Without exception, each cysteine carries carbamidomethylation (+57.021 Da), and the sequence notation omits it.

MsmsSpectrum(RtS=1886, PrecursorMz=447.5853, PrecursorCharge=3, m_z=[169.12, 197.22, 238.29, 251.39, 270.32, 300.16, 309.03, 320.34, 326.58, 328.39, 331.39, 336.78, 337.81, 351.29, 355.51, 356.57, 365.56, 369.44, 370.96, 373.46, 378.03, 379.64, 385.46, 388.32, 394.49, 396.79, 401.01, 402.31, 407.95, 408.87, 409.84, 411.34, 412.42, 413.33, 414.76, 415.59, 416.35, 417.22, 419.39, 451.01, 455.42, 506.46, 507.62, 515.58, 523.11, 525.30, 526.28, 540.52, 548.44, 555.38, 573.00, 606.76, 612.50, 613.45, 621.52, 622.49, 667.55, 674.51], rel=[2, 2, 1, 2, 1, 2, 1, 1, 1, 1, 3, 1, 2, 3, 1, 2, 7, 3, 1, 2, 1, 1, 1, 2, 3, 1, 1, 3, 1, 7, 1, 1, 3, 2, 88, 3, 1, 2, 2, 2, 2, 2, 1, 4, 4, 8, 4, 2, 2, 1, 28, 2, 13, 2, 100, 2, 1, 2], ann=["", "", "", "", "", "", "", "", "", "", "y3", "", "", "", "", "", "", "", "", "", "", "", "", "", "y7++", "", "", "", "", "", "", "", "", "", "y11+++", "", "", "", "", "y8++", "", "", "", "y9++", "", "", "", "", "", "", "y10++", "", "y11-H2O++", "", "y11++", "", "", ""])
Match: VPDEILSQKSPK 0.95
Molecular formula: C59H101N15O20
Theoretical neutral mass: 1339.7347 Da
Matched intensity: 70%
Bond coverage: 6 of 11
Species: Drosophila melanogaster
Observed mass: 1339.734 Da

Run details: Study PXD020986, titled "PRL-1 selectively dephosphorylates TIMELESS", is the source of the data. This sample is of Drosophila melanogaster origin. Sample conditions: strain: S2; material: cells, immunoprecipitated gel band. The digestion used trypsin. Mass spectrometer LTQ Orbitrap Elite, fragmentation CID. Fragment m/z values are accurate only to about 0.5.